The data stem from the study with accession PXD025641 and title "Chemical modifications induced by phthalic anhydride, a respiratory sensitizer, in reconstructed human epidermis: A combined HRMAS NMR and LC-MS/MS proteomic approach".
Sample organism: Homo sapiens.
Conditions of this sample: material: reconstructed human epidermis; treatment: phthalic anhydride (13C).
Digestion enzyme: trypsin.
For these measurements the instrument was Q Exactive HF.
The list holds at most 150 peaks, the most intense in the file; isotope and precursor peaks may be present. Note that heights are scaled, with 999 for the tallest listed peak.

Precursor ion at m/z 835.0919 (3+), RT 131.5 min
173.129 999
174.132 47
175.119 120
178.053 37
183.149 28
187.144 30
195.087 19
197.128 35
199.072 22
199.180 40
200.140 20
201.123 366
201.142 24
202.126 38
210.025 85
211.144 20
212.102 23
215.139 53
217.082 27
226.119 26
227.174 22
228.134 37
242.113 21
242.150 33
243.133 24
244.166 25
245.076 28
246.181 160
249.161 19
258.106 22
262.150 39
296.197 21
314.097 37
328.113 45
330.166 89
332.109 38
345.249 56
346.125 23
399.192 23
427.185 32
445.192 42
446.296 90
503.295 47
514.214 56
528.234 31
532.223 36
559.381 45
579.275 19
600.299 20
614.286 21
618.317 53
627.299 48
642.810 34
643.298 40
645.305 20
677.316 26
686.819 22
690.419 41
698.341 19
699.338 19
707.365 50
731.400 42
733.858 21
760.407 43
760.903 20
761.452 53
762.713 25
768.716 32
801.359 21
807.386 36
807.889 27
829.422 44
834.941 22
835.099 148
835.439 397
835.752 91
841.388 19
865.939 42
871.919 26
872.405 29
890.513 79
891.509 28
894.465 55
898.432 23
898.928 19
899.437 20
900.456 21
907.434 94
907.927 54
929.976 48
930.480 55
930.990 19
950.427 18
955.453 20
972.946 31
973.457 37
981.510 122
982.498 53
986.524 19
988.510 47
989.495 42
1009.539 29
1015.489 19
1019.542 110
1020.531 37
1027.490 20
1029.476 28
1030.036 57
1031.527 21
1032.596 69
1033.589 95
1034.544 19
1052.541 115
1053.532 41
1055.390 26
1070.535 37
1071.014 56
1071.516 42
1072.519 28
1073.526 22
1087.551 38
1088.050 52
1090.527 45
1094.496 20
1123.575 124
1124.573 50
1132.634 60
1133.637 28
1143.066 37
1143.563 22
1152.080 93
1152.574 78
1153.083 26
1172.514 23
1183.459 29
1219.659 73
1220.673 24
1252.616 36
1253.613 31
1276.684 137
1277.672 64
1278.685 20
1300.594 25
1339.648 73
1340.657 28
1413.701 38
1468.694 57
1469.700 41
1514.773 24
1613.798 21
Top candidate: SIEDSIKSETHGSLEEAMLTVVK
Confidence in the match: very high
Competing matches: n/a
PTMs: none
Calculated mass: 2502.2523 Da
Error: +0.6 ppm
Backbone bonds with an ion: 19 of 22
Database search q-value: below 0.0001
Stretches of unproven order: S1-I2, S8-E9, V22-K23
Peak identities: 173.129 y3++ | 195.087 int HG | 199.072 int SE-H2O | 201.123 b2+ | 202.126 b2+ isotope | 215.139 y4-NH3++ | 217.082 int SE | 243.133 int IE | 245.076 int ED | 246.181 y2+ | 314.097 int EDS-H2O | 330.166 b3+ | 332.109 int EDS | 345.249 y3+ | 427.185 b4-H2O+ | 445.192 b4+ | 446.296 y4+ | 514.214 b5-H2O+ | 532.223 b5+ | 559.381 y5+ | 614.286 b11++ | 627.299 b6-H2O+ | 642.810 b12++ | 645.305 b6+ | 677.316 b13-H2O++ | 690.419 y6+ | 707.365 y13++ | 733.858 b14-H2O++ | 761.452 y7+ | 807.386 b15++ | 807.889 b15++ isotope | 829.422 prec-NH3+++ | 865.939 y16++ | 871.919 b16++ | 890.513 y8+ | 891.509 y8+ isotope | 898.432 b17-H2O++ | 898.928 b17-H2O++ isotope | 899.437 b17-H2O++ 2nd isotope | 907.434 b17++ | 929.976 y17++ | 930.480 y17++ isotope | 930.990 y17++ 2nd isotope | 972.946 b18++ | 986.524 y18++ | 989.495 b9+ | 1019.542 y9+ | 1029.476 b19++ | 1030.036 y19++ | 1071.014 b20-H2O++ | 1071.516 b20-H2O++ isotope | 1087.551 y20++ | 1088.050 y20++ isotope | 1090.527 b10+ | 1132.634 y10+ | 1133.637 y10+ isotope | 1143.066 y21-H2O++ | 1143.563 y21-H2O++ isotope | 1152.080 y21++ | 1152.574 y21++ isotope | 1153.083 y21++ 2nd isotope | 1219.659 y11+ | 1276.684 y12+ | 1514.773 y14+